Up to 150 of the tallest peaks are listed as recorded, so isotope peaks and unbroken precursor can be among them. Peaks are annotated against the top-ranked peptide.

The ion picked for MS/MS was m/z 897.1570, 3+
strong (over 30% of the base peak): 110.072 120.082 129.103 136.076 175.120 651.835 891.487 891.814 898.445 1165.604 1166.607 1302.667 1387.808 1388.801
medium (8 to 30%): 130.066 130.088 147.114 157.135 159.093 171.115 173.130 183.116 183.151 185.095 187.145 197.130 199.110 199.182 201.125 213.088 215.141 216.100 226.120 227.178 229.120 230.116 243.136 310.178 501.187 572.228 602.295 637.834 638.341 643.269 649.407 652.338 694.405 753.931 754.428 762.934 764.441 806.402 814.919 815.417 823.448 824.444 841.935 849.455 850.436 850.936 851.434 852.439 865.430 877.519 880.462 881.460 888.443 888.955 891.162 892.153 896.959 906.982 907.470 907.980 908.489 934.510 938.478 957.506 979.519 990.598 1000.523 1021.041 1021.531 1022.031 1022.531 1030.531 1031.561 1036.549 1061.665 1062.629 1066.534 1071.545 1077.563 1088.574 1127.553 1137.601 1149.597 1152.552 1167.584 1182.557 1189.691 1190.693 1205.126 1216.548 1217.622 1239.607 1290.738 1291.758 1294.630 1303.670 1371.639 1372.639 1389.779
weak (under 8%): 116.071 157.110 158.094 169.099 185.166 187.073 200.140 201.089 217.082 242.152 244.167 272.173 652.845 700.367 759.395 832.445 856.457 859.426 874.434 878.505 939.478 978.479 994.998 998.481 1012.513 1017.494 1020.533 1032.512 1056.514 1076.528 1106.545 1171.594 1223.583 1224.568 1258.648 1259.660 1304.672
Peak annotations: y1 +R 175.120, y5 649.407, y6 +D 764.441, y7 +L 877.519, y8 +L 990.598, y10 +QA 1189.691, y11 +T 1290.738, y12 +P 1387.808, y12(2+) 694.405, y13(2+) +H 762.934, b8 823.448, b9 +G 880.462, b10 +V 979.519, b11 +G 1036.549, b12 +E 1165.604, b13 +H 1302.667, b13(2+) 651.835, b14(2+) +P 700.367, b16(2+) +TQ 814.919, b17(2+) +A 850.436, b18(2+) +L 906.982, b21(2+) +LDI 1077.563, y1-18 157.110, y1-17 158.094, y13-18(2+) 753.931, y13-17(2+) 754.428, y24-17(2+) 1258.648, b8-17 806.402, b17-17(2+) 841.935, b20-17(2+) 1012.513, a12 1137.601, precursor-18(3+) 891.162, precursor-17(3+) 891.487, internal-PT-28 171.115, internal-GE 187.073, internal-TI-28 187.145, internal-PV 197.130, internal-PT 199.110, internal-LL-28 199.182, internal-LD-28 201.125, internal-TI 215.141, internal-LL 227.178, internal-LD 229.120, internal-TQ 230.116, imm. H 110.072, imm. F 120.082, b13(2+) isotope 652.338, b13(2+) 2nd isotope 652.845, b16(2+) isotope 815.417, b17(2+) isotope 850.936, b17(2+) 2nd isotope 851.434, b9 isotope 881.460, precursor-17(3+) isotope 891.814, precursor-17(3+) 2nd isotope 892.153, b12 isotope 1166.607, y10 isotope 1190.693, b13 isotope 1303.670, b13 2nd isotope 1304.672, y12 isotope 1388.801
Best candidate: RPVINAGDGVGEHPTQALLDIFTIR
Confidence: 99%
Molecular formula: C119H193N35O36
Calculated mass: 2688.4347 Da
Matched intensity: 54%
Protein match: Multifunctional protein CAD (CAD, P27708)
Location: 2040-2064
Neutral mass: 2688.449 Da
Residues the ladder does not order: R1-D8, F22-I24

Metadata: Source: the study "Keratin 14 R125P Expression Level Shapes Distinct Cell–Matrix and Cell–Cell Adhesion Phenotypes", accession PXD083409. Sample source (organism): Homo sapiens. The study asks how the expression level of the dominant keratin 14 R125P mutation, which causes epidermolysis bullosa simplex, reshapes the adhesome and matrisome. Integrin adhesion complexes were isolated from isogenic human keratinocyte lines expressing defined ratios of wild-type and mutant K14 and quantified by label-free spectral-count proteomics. Experimental condition: material: integrin adhesion complexes from keratinocytes; time: 72 h culture; extract: DTBP-crosslinked integrin adhesion complex isolation, in-gel trypsin digestion. For digestion, trypsin was used. The instrument used was Q Exactive HF.